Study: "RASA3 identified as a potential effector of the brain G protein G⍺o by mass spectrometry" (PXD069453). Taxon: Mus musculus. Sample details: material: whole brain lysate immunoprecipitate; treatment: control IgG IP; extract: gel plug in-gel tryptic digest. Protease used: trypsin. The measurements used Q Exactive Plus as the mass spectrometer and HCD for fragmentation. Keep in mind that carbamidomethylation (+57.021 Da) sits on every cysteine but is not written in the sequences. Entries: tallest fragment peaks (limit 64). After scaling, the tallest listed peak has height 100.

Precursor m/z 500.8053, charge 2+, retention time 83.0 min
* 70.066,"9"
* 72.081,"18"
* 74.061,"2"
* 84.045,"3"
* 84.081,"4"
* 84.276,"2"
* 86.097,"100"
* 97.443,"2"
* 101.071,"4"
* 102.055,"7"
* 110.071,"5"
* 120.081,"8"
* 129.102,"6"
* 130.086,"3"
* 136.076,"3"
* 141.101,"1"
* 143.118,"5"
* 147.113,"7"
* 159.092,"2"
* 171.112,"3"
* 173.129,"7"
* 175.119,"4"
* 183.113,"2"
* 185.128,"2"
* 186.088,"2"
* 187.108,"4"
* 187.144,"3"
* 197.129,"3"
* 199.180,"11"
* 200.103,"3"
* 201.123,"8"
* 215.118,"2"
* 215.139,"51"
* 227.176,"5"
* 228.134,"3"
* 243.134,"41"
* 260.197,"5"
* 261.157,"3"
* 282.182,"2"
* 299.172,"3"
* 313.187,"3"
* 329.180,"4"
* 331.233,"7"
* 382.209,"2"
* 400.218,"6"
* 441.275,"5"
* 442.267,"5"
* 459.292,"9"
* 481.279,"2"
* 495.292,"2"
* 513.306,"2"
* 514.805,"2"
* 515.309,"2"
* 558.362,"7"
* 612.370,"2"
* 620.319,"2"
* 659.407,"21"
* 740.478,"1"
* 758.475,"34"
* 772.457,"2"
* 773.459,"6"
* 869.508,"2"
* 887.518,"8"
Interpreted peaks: {"147.113": "y1 +K", "260.197": "y2 +L", "331.233": "y3 +A", "459.292": "y4 +Q", "558.362": "y5 +V", "659.407": "y6 +T", "758.475": "y7 +V", "887.518": "y8 +E", "243.134": "b2 +LE", "129.102": "y1-H2O", "130.086": "y1-NH3", "442.267": "y4-NH3", "869.508": "y8-H2O", "215.139": "a2", "173.129": "int(VT-CO)", "183.113": "int(VT-H2O)", "185.128": "int(AL)", "200.103": "int(QA)", "201.123": "int(VT)", "228.134": "int(VQ)", "299.172": "int(VQA)", "313.187": "int(QAL)", "329.180": "int(TVQ)", "400.218": "int(TVQA)", "72.081": "immonium V", "74.061": "immonium T", "84.045": "immonium E-H2O", "84.081": "immonium K-NH3", "86.097": "immonium L/I", "101.071": "immonium Q", "102.055": "immonium E"}
Candidate: LEVTVQALK
Certainty: 0.99
Other candidates: -
Calculated mass: 999.5964 Da
Mass error: -0.4 ppm
Bonds covered: 8 of 8
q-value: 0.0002
From protein: Myosin-14 (Myh14, Q6URW6)
Residues: 1586-1594
Taxon: Mus musculus
Observed mass: 999.596 Da